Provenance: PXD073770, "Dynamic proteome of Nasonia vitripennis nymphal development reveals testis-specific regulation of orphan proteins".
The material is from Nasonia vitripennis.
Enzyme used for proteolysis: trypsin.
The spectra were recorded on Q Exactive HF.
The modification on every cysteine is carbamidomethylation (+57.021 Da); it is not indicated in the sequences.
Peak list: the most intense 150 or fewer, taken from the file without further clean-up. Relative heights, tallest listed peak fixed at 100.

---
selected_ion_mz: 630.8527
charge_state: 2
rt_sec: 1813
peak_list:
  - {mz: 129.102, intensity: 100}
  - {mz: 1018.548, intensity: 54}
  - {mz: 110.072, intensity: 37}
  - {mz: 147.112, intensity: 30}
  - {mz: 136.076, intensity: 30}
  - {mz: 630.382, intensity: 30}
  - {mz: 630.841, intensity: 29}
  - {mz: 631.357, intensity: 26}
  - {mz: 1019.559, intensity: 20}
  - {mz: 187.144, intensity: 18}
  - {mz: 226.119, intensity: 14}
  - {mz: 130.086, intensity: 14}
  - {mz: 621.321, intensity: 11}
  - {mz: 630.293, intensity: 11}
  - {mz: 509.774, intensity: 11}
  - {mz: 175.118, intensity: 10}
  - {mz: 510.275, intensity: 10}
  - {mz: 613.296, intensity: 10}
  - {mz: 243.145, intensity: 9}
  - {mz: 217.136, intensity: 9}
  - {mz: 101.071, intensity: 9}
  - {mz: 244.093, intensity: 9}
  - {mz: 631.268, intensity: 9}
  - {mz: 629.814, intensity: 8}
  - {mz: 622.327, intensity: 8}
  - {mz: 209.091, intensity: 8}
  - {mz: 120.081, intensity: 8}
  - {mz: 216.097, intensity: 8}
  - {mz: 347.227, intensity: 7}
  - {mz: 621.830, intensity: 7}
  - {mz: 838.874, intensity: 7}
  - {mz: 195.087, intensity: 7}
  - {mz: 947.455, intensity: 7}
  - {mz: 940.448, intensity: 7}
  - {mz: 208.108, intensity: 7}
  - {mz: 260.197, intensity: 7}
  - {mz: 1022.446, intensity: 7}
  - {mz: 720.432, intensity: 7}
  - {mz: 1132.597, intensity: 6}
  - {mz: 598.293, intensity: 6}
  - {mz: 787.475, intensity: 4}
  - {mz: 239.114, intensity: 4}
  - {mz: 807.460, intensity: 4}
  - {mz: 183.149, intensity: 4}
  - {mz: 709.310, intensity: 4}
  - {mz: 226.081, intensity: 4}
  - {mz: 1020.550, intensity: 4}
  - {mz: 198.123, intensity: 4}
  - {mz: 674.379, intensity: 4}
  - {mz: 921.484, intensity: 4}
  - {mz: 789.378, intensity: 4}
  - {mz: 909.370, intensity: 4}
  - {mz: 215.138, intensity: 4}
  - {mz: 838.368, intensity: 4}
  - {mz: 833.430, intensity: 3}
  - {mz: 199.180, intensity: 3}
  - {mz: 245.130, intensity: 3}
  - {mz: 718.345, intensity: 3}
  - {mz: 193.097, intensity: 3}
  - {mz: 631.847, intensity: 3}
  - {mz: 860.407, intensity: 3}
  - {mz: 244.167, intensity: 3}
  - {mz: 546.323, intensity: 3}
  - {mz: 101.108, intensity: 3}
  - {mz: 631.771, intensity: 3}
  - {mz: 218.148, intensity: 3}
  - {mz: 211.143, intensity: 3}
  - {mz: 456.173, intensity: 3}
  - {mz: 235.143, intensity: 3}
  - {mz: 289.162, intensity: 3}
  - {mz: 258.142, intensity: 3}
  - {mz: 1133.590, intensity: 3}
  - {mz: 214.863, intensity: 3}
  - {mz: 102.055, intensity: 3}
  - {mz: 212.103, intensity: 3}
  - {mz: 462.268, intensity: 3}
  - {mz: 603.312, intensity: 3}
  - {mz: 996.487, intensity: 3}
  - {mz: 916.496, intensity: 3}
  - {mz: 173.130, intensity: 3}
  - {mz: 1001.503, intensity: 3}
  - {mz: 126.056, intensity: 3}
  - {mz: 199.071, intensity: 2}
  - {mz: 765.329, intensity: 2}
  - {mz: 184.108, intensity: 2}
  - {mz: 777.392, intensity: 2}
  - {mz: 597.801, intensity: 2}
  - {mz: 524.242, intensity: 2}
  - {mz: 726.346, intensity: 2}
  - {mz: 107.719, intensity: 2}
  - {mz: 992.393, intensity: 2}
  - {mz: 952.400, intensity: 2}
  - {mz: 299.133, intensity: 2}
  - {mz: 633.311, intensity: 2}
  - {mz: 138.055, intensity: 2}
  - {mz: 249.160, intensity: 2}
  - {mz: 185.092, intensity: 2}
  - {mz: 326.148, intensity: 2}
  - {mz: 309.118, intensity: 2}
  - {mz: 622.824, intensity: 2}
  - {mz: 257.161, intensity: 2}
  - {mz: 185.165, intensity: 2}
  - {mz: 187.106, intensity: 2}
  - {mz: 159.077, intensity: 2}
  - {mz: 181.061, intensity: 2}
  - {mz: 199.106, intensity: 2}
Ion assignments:
y1 +K	147.112
y2 +I	260.197
y3 +S	347.227
y6 +PLY	720.432
y7 +S	807.460
y9 +PN	1018.548
y10 +N	1132.597
b2 +KN	243.145
b9	1001.503
y1-18	129.102
y1-17	130.086
b2-17	226.119
b5-17	524.242
a1	101.108
internal-PNS	299.133
internal-NPN	326.148
Imm-Y	136.076
y9 13C	1019.559
y10 13C	1133.590
Best match: KNPNSPLYSIK (0.99)
PTMs: none; Calculated mass: 1259.6874 Da; Mass error: +2.7 ppm; Matched intensity: 39%; Backbone bonds with an ion: 7 of 10; Protein: RNA helicase (A0A7M7QBS9); Organism: Nasonia vitripennis
Apparently also in the isolation window: MLASAADSQVGGR, charge 2, m/z 631.81; its peaks: y1 175.118, b2 245.130, y3 289.162, y7 718.345, y8 789.378, y10 947.455